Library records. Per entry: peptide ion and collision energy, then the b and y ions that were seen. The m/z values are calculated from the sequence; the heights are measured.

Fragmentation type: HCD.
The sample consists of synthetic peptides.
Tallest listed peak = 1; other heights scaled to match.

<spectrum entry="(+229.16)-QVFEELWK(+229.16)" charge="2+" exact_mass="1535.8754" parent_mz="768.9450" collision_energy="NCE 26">
<mz>358.229 376.276 457.297 562.355 604.366 675.439 733.408 804.482 862.451 933.524 975.535 1080.593 1161.614 1179.661</mz>
<abundance>1.00 0.90 0.97 0.71 0.40 0.60 0.58 0.56 0.61 0.37 0.73 0.91 0.37 0.93</abundance>
<annotation>"b1" "y1" "b2" "y2" "b3" "y3" "b4" "y4" "b5" "y5" "b6" "y6" "b7" "y7"</annotation>
</spectrum>

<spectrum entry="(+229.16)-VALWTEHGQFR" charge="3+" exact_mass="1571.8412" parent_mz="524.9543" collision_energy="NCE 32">
<mz>175.119 322.187 322.667 329.239 387.188 400.276 437.712 450.246 507.267 513.360 530.752 533.798 562.309 622.812 626.338 644.326 699.439 773.369 800.487 874.417 929.529 1060.496</mz>
<abundance>0.12 0.05 0.73 0.12 0.07 0.37 0.12 0.07 1.00 0.93 0.05 0.12 0.05 0.02 0.07 0.71 0.39 0.34 0.20 0.32 0.34 0.05</abundance>
<annotation>"y1" "y2" "y5²⁺" "b1" "y6²⁺" "b2" "y7²⁺" "y3" "y4" "b3" "y8²⁺" "b7²⁺" "b8²⁺" "y10²⁺" "b9²⁺" "y5" "b4" "y6" "b5" "y7" "b6" "y8"</annotation>
</spectrum>

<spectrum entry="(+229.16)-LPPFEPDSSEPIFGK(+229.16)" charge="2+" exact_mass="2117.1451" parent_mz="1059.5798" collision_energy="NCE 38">
<mz>343.254 376.276 433.297 440.307 580.366 653.348 684.428 693.450 790.502 813.471 839.930 888.456 919.545 1006.577 1025.551 1093.609 1208.636 1305.689 1328.657 1434.731</mz>
<abundance>1.00 0.17 0.35 0.11 0.31 0.03 0.03 0.02 0.48 0.07 0.02 0.33 0.04 0.04 0.01 0.11 0.02 0.17 0.01 0.01</abundance>
<annotation>"b1" "y1" "y2" "b2" "y3" "y10²⁺" "b4" "y4" "y5" "b5" "y13²⁺" "y14²⁺" "y6" "y7" "b7" "y8" "y9" "y10" "b10" "y11"</annotation>
</spectrum>

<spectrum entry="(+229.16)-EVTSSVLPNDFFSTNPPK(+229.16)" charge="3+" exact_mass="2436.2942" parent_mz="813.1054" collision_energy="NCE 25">
<mz>285.694 376.276 473.328 570.381 684.424 733.393 785.472 832.461 872.504 945.545 1271.668 1418.736</mz>
<abundance>0.30 0.20 0.20 1.00 0.20 0.05 0.10 0.25 0.10 1.00 0.05 0.05</abundance>
<annotation>"y3²⁺" "y1" "y2" "y3" "y4" "b5" "y5" "b6" "y6" "b7" "b10" "b11"</annotation>
</spectrum>

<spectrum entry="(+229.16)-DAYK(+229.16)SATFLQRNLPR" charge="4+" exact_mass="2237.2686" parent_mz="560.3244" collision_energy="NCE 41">
<mz>175.119 272.172 328.204 345.197 385.256 392.233 416.234 448.775 468.781 499.299 512.297 522.309 547.816 554.000 572.833 579.298 580.666 598.340 608.352 618.681 632.034 651.867 655.400 656.375 671.874 688.726 728.416 783.458 792.445 870.496 927.517</mz>
<abundance>0.67 0.58 0.06 0.48 0.22 0.05 0.40 0.06 0.51 0.45 0.47 0.06 0.71 0.03 0.05 0.22 0.27 1.00 0.16 0.29 0.42 0.13 0.01 0.08 0.40 0.23 0.16 0.03 0.08 0.12 0.05</abundance>
<annotation>"y1" "y2" "y5²⁺" "b1" "y3" "y6²⁺" "b2" "y7²⁺" "b4²⁺" "y4" "b5²⁺" "y8²⁺" "b6²⁺" "y12³⁺" "y9²⁺" "b3" "b11³⁺" "b7²⁺" "y10²⁺" "b12³⁺" "y14³⁺" "y11²⁺" "y5" "b13³⁺" "b8²⁺" "b14³⁺" "b9²⁺" "y6" "b10²⁺" "b11²⁺" "b12²⁺"</annotation>
</spectrum>

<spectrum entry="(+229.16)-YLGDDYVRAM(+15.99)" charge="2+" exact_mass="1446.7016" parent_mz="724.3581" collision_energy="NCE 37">
<mz>166.053 237.090 393.234 506.318 563.339 606.317 641.835 655.323 678.366 770.350 793.393 942.399 956.456 1055.525</mz>
<abundance>0.06 0.05 0.30 0.15 0.05 0.25 0.04 0.10 0.34 0.06 1.00 0.03 0.50 0.26</abundance>
<annotation>"y1" "y2" "b1" "b2" "b3" "b8²⁺" "b9²⁺" "y5" "b4" "y6" "b5" "y8" "b6" "b7"</annotation>
</spectrum>

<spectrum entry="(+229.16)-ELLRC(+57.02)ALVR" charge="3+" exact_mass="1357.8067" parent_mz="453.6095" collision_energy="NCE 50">
<mz>175.119 274.187 359.213 371.245 387.271 451.260 458.309 472.297 486.779 500.808 543.321 585.381 618.339 901.513</mz>
<abundance>0.66 0.10 1.00 0.21 0.08 0.06 0.11 0.47 0.01 0.01 0.03 0.15 0.13 0.04</abundance>
<annotation>"y1" "y2" "b1" "b4²⁺" "y3" "b5²⁺" "y4" "b2" "b6²⁺" "y8²⁺" "b7²⁺" "b3" "y5" "b5"</annotation>
</spectrum>

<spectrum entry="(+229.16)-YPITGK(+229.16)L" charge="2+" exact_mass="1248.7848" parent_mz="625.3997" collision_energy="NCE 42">
<mz>132.102 393.234 489.360 490.286 546.381 559.852 603.370 647.429 704.418 760.513 857.566</mz>
<abundance>0.03 1.00 0.12 0.15 0.33 0.03 0.15 0.59 0.07 0.15 0.84</abundance>
<annotation>"y1" "b1" "y2" "b2" "y3" "b6²⁺" "b3" "y4" "b4" "y5" "y6"</annotation>
</spectrum>

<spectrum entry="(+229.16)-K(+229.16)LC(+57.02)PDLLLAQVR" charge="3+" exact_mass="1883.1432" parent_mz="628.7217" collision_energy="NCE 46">
<mz>175.119 274.187 294.218 350.760 402.246 430.775 473.283 536.815 586.367 587.428 593.357 649.899 699.451 706.441 812.535 860.543 927.562 1024.615 1072.623 1184.646 1297.730</mz>
<abundance>0.26 0.04 0.14 0.07 0.04 0.16 0.10 1.00 0.11 0.07 0.27 0.12 0.08 0.02 0.23 0.01 0.04 0.09 0.04 0.03 0.03</abundance>
<annotation>"y1" "y2" "b1²⁺" "b2²⁺" "y3" "b3²⁺" "y4" "b5²⁺" "y5" "b1" "b6²⁺" "b7²⁺" "y6" "b8²⁺" "y7" "b3" "y8" "y9" "b5" "y10" "y11"</annotation>
</spectrum>

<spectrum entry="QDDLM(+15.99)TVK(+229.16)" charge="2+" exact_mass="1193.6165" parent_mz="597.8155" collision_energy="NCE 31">
<mz>244.093 359.120 362.217 376.276 472.204 475.344 576.392 723.427 951.538</mz>
<abundance>0.08 0.24 0.05 1.00 0.08 0.50 0.97 0.45 0.16</abundance>
<annotation>"b2" "b3" "y4²⁺" "y1" "b4" "y2" "y3" "y4" "y6"</annotation>
</spectrum>

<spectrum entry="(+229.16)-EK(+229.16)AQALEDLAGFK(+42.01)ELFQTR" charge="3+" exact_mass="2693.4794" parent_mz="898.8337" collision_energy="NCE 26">
<mz>175.119 276.167 359.213 394.258 404.225 458.287 482.267 493.805 550.347 551.294 555.801 614.869 619.830 664.378 672.382 728.924 764.443 792.953 866.488 951.540 963.526 1016.062 1072.604 1110.594 1146.138 1167.616 1210.167 1238.653 1260.691 1351.737 1466.764 1527.878</mz>
<abundance>0.09 0.14 0.02 0.02 0.14 0.08 0.05 0.12 0.22 0.20 0.05 0.31 0.08 0.13 0.82 0.70 1.00 0.28 0.27 0.21 0.16 0.16 0.18 0.09 0.10 0.40 0.05 0.18 0.05 0.11 0.05 0.02</abundance>
<annotation>"y1" "y2" "b1" "b3²⁺" "y3" "b4²⁺" "y7²⁺" "b5²⁺" "b6²⁺" "y4" "y8²⁺" "b7²⁺" "y10²⁺" "y5" "b8²⁺" "b9²⁺" "b10²⁺" "b11²⁺" "b12²⁺" "b13²⁺" "y7" "b14²⁺" "b15²⁺" "y8" "b16²⁺" "y9" "b17²⁺" "y10" "b18²⁺" "y11" "y12" "b10"</annotation>
</spectrum>